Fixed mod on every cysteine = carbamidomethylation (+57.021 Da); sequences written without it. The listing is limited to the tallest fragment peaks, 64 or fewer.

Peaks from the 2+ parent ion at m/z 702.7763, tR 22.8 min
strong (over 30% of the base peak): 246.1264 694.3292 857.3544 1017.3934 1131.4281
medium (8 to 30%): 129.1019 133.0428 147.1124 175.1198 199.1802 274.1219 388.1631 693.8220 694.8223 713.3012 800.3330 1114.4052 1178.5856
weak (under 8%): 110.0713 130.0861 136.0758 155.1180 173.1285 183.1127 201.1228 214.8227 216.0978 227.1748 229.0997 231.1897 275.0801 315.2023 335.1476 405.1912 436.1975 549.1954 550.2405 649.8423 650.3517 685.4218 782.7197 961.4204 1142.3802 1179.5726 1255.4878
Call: CLNCGSYNTCR, high
Modifications: only the fixed ones
Chemical formula: C53H85N19O20S3
Calculated mass: 1403.5380 Da
Explained intensity: 63%
Backbone bonds with an ion: 9 of 10
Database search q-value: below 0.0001
Observed mass: 1403.538 Da
Order not shown by the fragments: C1-L2
Labelled peaks: {"a1": 133.0428, "imm(Y)": 136.0758, "y1": 175.1198, "int(NT)": 216.0978, "a2": 246.1264, "b2": 274.1219, "int(NC)": 275.0801, "y2": 335.1476, "b3": 388.1631, "y3": 436.1975, "y4": 550.2405, "y5": 713.3012, "y6": 800.3330, "y7": 857.3544, "y8": 1017.3934, "y9-NH3": 1114.4052, "y9": 1131.4281}

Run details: Biological source: Nasonia vitripennis. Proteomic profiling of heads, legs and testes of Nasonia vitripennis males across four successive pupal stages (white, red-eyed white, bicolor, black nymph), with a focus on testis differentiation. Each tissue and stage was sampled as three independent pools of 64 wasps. Enzymatic digestion was performed using trypsin. What were the spectra measured on? Q Exactive HF.